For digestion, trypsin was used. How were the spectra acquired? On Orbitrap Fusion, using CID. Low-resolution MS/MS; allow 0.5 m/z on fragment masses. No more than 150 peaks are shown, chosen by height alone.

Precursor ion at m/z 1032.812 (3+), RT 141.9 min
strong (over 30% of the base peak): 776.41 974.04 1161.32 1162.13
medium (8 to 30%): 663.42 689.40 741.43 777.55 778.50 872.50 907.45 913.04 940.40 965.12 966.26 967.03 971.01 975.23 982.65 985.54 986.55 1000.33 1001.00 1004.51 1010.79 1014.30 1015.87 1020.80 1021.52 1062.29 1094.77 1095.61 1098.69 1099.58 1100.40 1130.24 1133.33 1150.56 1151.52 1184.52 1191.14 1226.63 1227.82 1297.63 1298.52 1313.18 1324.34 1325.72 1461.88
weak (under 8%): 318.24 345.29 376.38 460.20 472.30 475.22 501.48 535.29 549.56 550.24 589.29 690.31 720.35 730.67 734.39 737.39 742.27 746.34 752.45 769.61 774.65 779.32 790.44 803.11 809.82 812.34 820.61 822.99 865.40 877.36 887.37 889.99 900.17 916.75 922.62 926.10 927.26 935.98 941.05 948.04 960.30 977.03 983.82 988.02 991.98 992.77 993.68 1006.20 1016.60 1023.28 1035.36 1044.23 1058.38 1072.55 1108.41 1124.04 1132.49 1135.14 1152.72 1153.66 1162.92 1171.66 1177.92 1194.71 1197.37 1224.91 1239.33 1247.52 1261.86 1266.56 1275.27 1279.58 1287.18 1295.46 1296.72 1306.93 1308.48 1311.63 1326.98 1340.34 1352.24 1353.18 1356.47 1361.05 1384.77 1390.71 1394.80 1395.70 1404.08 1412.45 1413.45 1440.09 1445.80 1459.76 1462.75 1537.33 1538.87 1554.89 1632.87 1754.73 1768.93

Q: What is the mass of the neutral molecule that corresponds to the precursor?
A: The calculation (m/z − 1.00728) × 3 returns 3095.414 Da.

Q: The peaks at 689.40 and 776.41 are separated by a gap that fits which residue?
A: The separation is 87.01, consistent with serine (S) at residue mass 87.03.

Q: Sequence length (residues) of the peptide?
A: The peptide is 25 residues long.

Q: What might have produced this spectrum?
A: (tmt)-IEPGDMLLQVNDMNFENMSNDDAVR (prob. 99%)

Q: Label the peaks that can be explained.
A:
y3	345.29
b2	472.30
b10^2	663.42
y6	689.40
y6 isotope	690.31
b5	741.43
b5 isotope	742.27
y7	776.41
y7 isotope	777.55
b6	872.50
y8	907.45
y16^2	935.98
b15-H2O^2	965.12
b15^2	974.04
b7	985.54
y17^2	1000.33
y9-NH3	1004.51
y9	1021.52
b17^2	1095.61
b8	1098.69
b8 isotope	1099.58
y10-H2O	1132.49
y10	1150.56
y10 isotope	1151.52
b18^2	1161.32
b9	1226.63
y11-H2O	1279.58
y11	1297.63
y11 isotope	1298.52
y23^2	1313.18
b10	1325.72
b24^2	1461.88
b12	1554.89

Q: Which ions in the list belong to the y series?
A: y3, y6, y7, y8, y9, y10, y11, y16, y17 and y23.

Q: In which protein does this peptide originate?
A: Segment polarity protein dishevelled homolog DVL-2 (DVL2, O14641), residues 311 to 335.